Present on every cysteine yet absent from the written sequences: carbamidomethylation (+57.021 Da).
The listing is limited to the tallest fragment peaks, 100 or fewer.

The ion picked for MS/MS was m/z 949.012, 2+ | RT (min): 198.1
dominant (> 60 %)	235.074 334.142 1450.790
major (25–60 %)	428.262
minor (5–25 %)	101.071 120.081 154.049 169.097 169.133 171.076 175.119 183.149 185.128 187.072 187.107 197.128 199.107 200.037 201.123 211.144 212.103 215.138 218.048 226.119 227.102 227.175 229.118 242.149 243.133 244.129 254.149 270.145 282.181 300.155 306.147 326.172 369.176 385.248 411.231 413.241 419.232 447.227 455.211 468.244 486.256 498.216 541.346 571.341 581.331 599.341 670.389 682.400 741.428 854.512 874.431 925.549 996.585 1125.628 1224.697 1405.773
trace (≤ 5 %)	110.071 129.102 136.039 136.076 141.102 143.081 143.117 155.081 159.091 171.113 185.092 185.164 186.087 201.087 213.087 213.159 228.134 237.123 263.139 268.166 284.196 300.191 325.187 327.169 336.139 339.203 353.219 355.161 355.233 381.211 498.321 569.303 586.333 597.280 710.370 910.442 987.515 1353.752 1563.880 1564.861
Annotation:
175.119,y1
428.262,y4
541.346,y5
670.389,y6
741.428,y7
854.512,y8
925.549,y9
996.585,y10
1125.628,y11
1224.697,y12
1450.790,y14
1563.880,y15
235.074,b2
334.142,b3
447.227,b4
411.231,y4-NH3
171.076,b2-CH4SO
270.145,b3-CH4SO
306.147,a3
419.232,a4
143.081,int AA
155.081,int PG
183.149,int LP-CO
185.128,int AL
185.164,int VL-CO
199.107,int PE-CO
201.087,int EA
201.123,int EV-CO
211.144,int LP
213.159,int VL
215.138,int EI-CO
227.102,int PE
229.118,int EV
243.133,int EI
254.149,int PGV
268.166,int IPG
300.155,int VEA
326.172,int PEV
Leading candidate: SM(+15.99)VLPEVEAALAEIPGVR (confident)
Modifications: oxidation on M2 | Calculated mass: 1896.0026 Da | Explained intensity: 63% | Backbone bonds with an ion: 13 of 17 | Organism: Homo sapiens

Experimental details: Organism of origin: Homo sapiens. Experimental condition: material: breast tumour tissue (FFPE) spiked with super-SILAC mix. Ions fragmented via HCD.